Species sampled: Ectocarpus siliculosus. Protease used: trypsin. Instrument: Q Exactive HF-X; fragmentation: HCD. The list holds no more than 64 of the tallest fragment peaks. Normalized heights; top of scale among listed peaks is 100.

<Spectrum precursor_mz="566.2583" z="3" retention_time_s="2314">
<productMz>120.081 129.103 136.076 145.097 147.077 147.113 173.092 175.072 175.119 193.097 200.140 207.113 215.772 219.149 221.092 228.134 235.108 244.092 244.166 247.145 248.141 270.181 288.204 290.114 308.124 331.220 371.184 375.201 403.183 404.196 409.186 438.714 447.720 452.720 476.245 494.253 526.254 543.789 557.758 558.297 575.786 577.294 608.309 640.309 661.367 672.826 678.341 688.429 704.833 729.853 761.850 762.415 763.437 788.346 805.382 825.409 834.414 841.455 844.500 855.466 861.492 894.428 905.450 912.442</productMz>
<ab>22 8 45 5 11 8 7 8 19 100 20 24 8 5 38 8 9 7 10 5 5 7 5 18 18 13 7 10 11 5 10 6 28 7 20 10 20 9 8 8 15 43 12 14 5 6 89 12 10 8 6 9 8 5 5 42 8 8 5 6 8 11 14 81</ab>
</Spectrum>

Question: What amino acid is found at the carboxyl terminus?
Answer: That is arginine (R).

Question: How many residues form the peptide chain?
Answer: A total of 14 residues.

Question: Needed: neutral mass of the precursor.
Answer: 1695.753 Da. Working: subtract the proton mass 1.00728 from the m/z, then multiply by 3.

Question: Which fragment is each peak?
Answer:
- 175.12: y1+ +R
- 331.22: y2+ +R
- 403.18: y6++
- 452.72: y7++ +V
- 526.25: y8++ +F
- 575.79: y9++ +V
- 640.31: y10++ +E
- 704.83: y11++ +E
- 761.85: y12++ +N
- 175.07: b2+ +SS
- 788.35: y6-NH3+
- 371.18: y6-CH4SO++
- 494.25: y8-CH4SO++
- 543.79: y9-CH4SO++
- 608.31: y10-CH4SO++
- 729.85: y12-CH4SO++
- 147.08: a2+
- 120.08: immonium F

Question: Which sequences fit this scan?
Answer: SSNEEVFVPDM(ox)DRR 0.85; or SSNEEVFVP(ox)DMDRR 0.10

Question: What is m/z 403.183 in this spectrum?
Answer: That peak, m/z 403.183, is y6++: the last 6 residues (PDMDRR), charge 2+.

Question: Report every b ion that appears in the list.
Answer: b2.